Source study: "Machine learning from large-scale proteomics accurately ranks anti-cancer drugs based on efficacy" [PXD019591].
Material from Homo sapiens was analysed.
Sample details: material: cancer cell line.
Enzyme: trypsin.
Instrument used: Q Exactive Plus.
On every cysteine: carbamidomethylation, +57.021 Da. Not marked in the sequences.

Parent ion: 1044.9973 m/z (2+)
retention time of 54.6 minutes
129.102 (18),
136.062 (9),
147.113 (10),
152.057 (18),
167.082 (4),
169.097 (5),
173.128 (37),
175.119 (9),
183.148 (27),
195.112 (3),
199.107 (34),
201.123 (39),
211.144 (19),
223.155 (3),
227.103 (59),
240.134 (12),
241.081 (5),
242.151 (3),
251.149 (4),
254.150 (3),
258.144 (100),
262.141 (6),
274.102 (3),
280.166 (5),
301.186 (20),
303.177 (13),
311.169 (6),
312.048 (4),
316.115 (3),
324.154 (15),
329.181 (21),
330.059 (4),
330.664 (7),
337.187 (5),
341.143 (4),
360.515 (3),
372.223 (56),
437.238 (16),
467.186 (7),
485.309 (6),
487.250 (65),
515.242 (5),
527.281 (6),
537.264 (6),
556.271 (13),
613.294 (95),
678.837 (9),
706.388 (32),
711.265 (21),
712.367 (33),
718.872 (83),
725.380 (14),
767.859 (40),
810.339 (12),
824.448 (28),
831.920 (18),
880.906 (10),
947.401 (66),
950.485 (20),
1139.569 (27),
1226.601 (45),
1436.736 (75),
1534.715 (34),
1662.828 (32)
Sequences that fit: {"SLGAPEPLSGEQLVGS[+79.9663]PQDK": 0.99}
Calculated mass: 2087.9776 Da; Matched intensity: 75%; Observed mass: 2087.980 Da; Cleavage: one end was not made by the enzyme; Residues whose order the peaks leave open: S1-L2, P5-E6, P7-L13, G15-S16, P17-Q18
Fragment matches:
129.102 (18) (y1-18),
136.062 (9) (unassigned),
147.113 (10) (y1),
152.057 (18) (unassigned),
167.082 (4) (unassigned),
169.097 (5) (int. AP),
173.128 (37) (a2),
175.119 (9) (unassigned),
183.148 (27) (int. PL-28),
195.112 (3) (unassigned),
199.107 (34) (int. PE-28),
201.123 (39) (b2),
211.144 (19) (int. PL),
223.155 (3) (unassigned),
227.103 (59) (int. PE),
240.134 (12) (b3-18),
241.081 (5) (unassigned),
242.151 (3) (int. QL),
251.149 (4) (unassigned),
254.150 (3) (unassigned),
258.144 (100) (b3),
262.141 (6) (y2),
274.102 (3) (int. SGE),
280.166 (5) (unassigned),
301.186 (20) (a4),
303.177 (13) (unassigned),
311.169 (6) (b4-18),
312.048 (4) (unassigned),
316.115 (3) (unassigned),
324.154 (15) (int. PEP),
329.181 (21) (b4),
330.059 (4) (unassigned),
330.664 (7) (unassigned),
337.187 (5) (unassigned),
341.143 (4) (int. PQD),
360.515 (3) (unassigned),
372.223 (56) (unassigned),
437.238 (16) (int. PEPL),
467.186 (7) (unassigned),
485.309 (6) (unassigned),
487.250 (65) (y4),
515.242 (5) (unassigned),
527.281 (6) (unassigned),
537.264 (6) (b6-18),
556.271 (13) (y5-98),
613.294 (95) (y6-98),
678.837 (9) (unassigned),
706.388 (32) (unassigned),
711.265 (21) (y6),
712.367 (33) (y7-98),
718.872 (83) (y14-98(2+)),
725.380 (14) (unassigned),
767.859 (40) (y14(2+)),
810.339 (12) (y7),
824.448 (28) (unassigned),
831.920 (18) (y16-98(2+)),
880.906 (10) (y16(2+)),
947.401 (66) (unassigned),
950.485 (20) (unassigned),
1139.569 (27) (y11-98),
1226.601 (45) (y12-98),
1436.736 (75) (y14-98),
1534.715 (34) (y14),
1662.828 (32) (y16-98)